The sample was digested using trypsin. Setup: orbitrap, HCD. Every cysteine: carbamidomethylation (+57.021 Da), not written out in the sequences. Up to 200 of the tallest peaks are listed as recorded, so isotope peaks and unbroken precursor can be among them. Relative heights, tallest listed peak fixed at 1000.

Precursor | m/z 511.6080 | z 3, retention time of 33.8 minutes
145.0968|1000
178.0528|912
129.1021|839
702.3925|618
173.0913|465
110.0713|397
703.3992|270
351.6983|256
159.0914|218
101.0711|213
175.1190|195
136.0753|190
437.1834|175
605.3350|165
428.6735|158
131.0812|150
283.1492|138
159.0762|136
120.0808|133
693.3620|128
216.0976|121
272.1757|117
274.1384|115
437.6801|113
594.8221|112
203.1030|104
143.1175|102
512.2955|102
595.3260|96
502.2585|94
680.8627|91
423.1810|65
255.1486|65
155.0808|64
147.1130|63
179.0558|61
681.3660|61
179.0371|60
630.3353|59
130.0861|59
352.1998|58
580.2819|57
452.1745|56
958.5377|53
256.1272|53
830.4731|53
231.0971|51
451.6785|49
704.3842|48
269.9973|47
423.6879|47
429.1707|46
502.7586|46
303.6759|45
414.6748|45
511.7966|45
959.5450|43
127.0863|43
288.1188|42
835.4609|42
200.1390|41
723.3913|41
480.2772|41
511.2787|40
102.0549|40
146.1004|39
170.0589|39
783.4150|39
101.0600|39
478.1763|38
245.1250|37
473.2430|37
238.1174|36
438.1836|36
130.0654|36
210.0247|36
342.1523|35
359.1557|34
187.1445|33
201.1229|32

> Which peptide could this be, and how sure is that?
1) TATATEGAKPPFVSR (prob. 0.99)

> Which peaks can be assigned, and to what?
| m/z | ion |
|---|---|
| 175.1190 | y1 |
| 605.3350 | y5 |
| 702.3925 | y6 |
| 351.6983 | y6^2 |
| 830.4731 | y7 |
| 958.5377 | y9 |
| 594.8221 | y11^2 |
| 630.3353 | y12^2 |
| 680.8627 | y13^2 |
| 173.0913 | b2 |
| 274.1384 | b3 |
| 245.1250 | y2-17 |
| 155.0808 | b2-18 |
| 256.1272 | b3-18 |
| 145.0968 | a2 |
| 288.1188 | TEG internal |
| 359.1557 | ATEG internal |
| 102.0549 | imm. E |
| 120.0808 | imm. F |
| 146.1004 | a2 iso1 |
| 352.1998 | y6^2 iso1 |
| 595.3260 | y11^2 iso1 |
| 681.3660 | y13^2 iso1 |
| 703.3992 | y6 iso1 |
| 959.5450 | y9 iso1 |

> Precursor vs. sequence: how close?
Error in ppm: +1.8 (calculated m/z 511.6071).

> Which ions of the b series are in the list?
b2 and b3.

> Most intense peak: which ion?
The ion observed at m/z 145.0968 is a2. It represents the first 2 residues (TA), charge 1+, minus CO.